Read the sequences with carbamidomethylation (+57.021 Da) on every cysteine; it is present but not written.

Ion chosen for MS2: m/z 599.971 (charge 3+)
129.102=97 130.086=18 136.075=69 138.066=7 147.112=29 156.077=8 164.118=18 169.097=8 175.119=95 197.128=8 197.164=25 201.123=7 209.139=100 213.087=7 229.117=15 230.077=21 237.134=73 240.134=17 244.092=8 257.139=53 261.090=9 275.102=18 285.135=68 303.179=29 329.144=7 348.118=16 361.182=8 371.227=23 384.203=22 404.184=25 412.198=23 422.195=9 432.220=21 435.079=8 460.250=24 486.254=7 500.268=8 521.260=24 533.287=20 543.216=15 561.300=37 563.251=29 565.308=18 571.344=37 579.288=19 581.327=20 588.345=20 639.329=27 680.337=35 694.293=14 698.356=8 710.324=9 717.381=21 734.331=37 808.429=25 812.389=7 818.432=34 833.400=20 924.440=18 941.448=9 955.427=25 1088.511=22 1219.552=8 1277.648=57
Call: HFHVPDTGVKDNIYR
Posterior probability: 99%
Not ruled out: none found
Chemical formula: C81H120N24O23
Calculated monoisotopic mass: 1796.8958 Da
Share of listed intensity explained: 34%
Bonds covered: 8 of 14
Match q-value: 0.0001
Protein: Actin-binding LIM protein 2 (Ablim2, Q8BL65)
Observed mass: 1796.891 Da
Peak identities: 136.075 -> Imm-Y, 175.119 -> y1, 257.139 -> a2, 285.135 -> b2, 384.203 -> int. FHV, 404.184 -> b3-18, 422.195 -> b3, 521.260 -> b4, 533.287 -> y9(2+), 565.308 -> y4, 639.329 -> y11(2+), 680.337 -> y5, 808.429 -> y6, 812.389 -> b14(2+), 1277.648 -> y11

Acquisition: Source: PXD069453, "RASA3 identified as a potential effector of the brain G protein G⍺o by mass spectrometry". Organism: Mus musculus. Conditions of this sample: material: whole brain lysate immunoprecipitate; treatment: anti-Gαo IP, GTPγS; dose: 100 µM nucleotide; extract: gel plug in-gel tryptic digest. The digesting enzyme was trypsin. MS/MS on Q Exactive Plus, fragmentation by HCD.